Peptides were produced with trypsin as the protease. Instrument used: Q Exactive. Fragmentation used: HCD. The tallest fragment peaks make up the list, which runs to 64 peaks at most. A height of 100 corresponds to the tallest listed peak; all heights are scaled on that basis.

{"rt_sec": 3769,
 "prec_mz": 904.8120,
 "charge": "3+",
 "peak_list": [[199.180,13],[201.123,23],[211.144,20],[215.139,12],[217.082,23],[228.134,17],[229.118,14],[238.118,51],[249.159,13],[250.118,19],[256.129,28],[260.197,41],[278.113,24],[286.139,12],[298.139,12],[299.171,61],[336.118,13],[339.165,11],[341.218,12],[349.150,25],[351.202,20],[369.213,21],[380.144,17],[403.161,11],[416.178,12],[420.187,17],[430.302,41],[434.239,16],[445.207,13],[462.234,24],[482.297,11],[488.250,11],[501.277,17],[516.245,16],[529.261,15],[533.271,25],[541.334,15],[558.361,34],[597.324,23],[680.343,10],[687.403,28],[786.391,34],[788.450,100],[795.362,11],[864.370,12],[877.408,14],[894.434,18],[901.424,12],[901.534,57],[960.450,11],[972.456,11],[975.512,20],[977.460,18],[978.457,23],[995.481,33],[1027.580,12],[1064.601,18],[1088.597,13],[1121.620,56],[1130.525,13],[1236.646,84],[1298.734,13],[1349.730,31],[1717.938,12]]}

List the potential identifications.
ALNYAFDVTPASLIDGYITEQGILK, confident, 99%

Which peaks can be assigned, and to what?
201.123 = VT internal | 215.139 = IT internal | 228.134 = LN internal | 229.118 = ID internal | 238.118 = PAS-H2O internal | 250.118 = NY-CO internal | 256.129 = PAS internal | 260.197 = y2 | 278.113 = NY internal | 286.139 = IDG internal | 299.171 = b3 | 336.118 = DGY internal | 349.150 = NYA internal | 369.213 = VTPA internal | 416.178 = TEQG internal | 430.302 = y4 | 434.239 = a4 | 445.207 = b4-NH3 | 462.234 = b4 | 482.297 = PASLI internal | 516.245 = b5-NH3 | 533.271 = b5 | 541.334 = y5-NH3 | 558.361 = y5 | 597.324 = PASLID internal | 680.343 = b6 | 687.403 = y6 | 788.450 = y7 | 795.362 = b7 | 877.408 = b8-NH3 | 894.434 = b8 | 901.534 = y8 | 978.457 = b9-NH3 | 995.481 = b9 | 1064.601 = y9 | 1121.620 = y10 | 1236.646 = y11 | 1349.730 = y12 | 1717.938 = y16

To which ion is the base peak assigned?
The m/z 788.450 peak is y7, meaning the last 7 residues (TEQGILK), charge 1+.

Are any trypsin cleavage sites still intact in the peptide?
It has none.

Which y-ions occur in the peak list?
y2, y4, y5, y6, y7, y8, y9, y10, y11, y12 and y16.

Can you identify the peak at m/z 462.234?
The peak at m/z 462.234 is b4: the first 4 residues (ALNY), charge 1+.